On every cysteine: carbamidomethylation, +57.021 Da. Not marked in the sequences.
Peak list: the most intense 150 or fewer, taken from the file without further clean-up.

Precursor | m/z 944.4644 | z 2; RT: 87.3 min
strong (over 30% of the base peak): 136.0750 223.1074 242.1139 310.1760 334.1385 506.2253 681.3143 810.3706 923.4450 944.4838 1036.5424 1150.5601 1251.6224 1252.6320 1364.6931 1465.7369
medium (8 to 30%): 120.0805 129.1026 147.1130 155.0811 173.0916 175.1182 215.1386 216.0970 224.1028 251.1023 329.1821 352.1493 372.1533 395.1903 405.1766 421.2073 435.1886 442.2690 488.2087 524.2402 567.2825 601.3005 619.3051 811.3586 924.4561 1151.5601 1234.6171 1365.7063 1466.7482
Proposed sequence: ATSYTITNLIENQEYK
Certainty: high, 99%
Modified residues: none | Elemental formula: C83H130N20O30 | Calculated mass: 1886.9262 Da | Precursor error: -6.3 ppm | Explained intensity: 84% | Cleavages seen: 12 of 15 | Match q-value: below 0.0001 | From protein: Titin (Ttn, A0A8I5ZUN3) | Observed mass: 1886.914 Da | Residues whose order the peaks leave open: A1-T2, S3-Y4, Q13-E14
What each peak is: 147.11 [y1]; 310.18 [y2]; 567.28 [y4]; 681.31 [y5]; 810.37 [y6]; 923.45 [y7]; 1036.54 [y8]; 1150.56 [y9]; 1251.62 [y10]; 1364.69 [y11]; 1465.74 [y12]; 173.09 [b2]; 524.24 [b5]; 129.10 [y1-H2O]; 421.21 [y3-H2O]; 1234.62 [y10-NH3]; 155.08 [b2-H2O]; 242.11 [b3-H2O]; 405.18 [b4-H2O]; 506.23 [b5-H2O]; 619.31 [b6-H2O]; 215.14 [TI internal]; 216.10 [TN internal]; 223.11 [SY-CO internal]; 251.10 [SY internal]; 329.18 [ITN internal]; 334.14 [TSY-H2O internal]; 352.15 [TSY internal]; 372.15 [ENQ internal]; 442.27 [ITNL internal]; 136.08 [Y immonium]; 924.46 [y7 isotope]; 1151.56 [y9 isotope]; 1252.63 [y10 isotope]; 1365.71 [y11 isotope]; 1466.75 [y12 isotope]

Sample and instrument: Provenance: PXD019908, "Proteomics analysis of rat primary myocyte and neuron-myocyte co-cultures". The biological source of the sample is Rattus norvegicus. Peptides were generated by digestion with trypsin. Instrument: Q Exactive.